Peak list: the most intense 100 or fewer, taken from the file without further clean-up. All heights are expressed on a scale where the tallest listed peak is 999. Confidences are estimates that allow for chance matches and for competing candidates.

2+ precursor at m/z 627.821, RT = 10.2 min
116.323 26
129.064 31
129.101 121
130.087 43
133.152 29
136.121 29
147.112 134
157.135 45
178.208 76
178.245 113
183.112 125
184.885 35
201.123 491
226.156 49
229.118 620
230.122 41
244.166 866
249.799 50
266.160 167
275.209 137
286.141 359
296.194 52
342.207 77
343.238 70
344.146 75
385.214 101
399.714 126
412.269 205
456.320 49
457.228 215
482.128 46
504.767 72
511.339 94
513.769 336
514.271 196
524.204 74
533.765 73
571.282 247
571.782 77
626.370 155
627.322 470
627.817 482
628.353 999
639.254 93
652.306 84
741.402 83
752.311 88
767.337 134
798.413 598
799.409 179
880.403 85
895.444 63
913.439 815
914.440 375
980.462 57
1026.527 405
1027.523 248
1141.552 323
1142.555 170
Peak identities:
147.11 → y1+ +K
275.21 → y2+ +K
412.27 → y3+ +H
511.34 → y4+ +V
741.40 → y6+ +DD
798.41 → y7+ +G
399.71 → y7++
913.44 → y8+ +D
1026.53 → y9+ +L
513.77 → y9++
1141.55 → y10+ +D
571.28 → y10++
229.12 → b2+ +LD
342.21 → b3+ +L
457.23 → b4+ +D
129.10 → y1-H2O+
130.09 → y1-NH3+
895.44 → y8-H2O+
504.77 → y9-H2O++
201.12 → a2+
266.16 → HK internal
286.14 → LDG internal
344.15 → DLD internal
230.12 → b2+ 13C
514.27 → y9++ 13C
571.78 → y10++ 13C
914.44 → y8+ 13C
1027.52 → y9+ 13C
1142.56 → y10+ 13C
Best candidate: LDLDGDDVHKK - confident, 99%
Chemical formula: C53H87N15O20 | Calculated mass: 1253.6252 Da | Matched intensity: 59% | Source protein: Uncharacterized protein (I4F81_004902, A0ACC3BWU7) | Position in protein: 111-121

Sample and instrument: Organism of origin: Pyropia haitanensis. Conditions of this sample: material: thalli; treatment: hydrated (control). Digestion enzyme: trypsin. Spectra were acquired by HCD fragmentation; the instrument was Orbitrap Fusion Lumos.